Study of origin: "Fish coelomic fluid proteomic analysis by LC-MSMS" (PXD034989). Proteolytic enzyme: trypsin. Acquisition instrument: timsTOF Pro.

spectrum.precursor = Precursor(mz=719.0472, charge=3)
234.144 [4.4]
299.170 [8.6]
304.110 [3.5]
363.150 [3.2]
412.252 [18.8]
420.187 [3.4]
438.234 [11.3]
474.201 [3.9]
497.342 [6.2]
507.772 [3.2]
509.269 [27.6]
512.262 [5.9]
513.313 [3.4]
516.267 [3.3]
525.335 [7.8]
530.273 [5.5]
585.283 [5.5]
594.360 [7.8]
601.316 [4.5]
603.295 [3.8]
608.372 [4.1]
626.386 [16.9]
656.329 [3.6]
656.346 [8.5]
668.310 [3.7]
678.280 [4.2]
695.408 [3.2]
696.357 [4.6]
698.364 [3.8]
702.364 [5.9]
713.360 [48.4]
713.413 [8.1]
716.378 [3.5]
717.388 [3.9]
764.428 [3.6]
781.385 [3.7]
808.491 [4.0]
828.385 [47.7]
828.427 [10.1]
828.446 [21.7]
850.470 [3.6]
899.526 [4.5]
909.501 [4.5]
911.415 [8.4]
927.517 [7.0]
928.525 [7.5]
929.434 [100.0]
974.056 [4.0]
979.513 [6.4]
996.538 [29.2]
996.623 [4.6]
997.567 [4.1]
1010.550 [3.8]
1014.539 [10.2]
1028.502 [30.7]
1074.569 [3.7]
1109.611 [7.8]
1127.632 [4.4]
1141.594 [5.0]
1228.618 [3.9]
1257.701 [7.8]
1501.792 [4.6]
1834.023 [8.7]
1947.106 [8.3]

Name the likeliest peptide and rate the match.
LGQLLTSDVSLVTDGFAGFSK
Reliability: 0.99

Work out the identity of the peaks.
234.144 y2, 299.170 b3, 412.252 b4, 438.234 y4, 497.342 a5, 509.269 y5, 525.335 b5, 608.372 b6-H2O, 626.386 b6, 656.346 y6, 695.408 b7-H2O, 713.360 y7, 713.413 b7, 828.385 y8, 828.446 b8, 909.501 b9-H2O, 911.415 y9-H2O, 927.517 b9, 928.525 b9 M+1, 929.434 y9, 996.538 b10-H2O, 1014.539 b10, 1028.502 y10, 1109.611 b11-H2O, 1127.632 b11, 1141.594 y11, 1228.618 y12

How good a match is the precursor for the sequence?
The computed m/z is 719.0476; the error is therefore -0.5 ppm.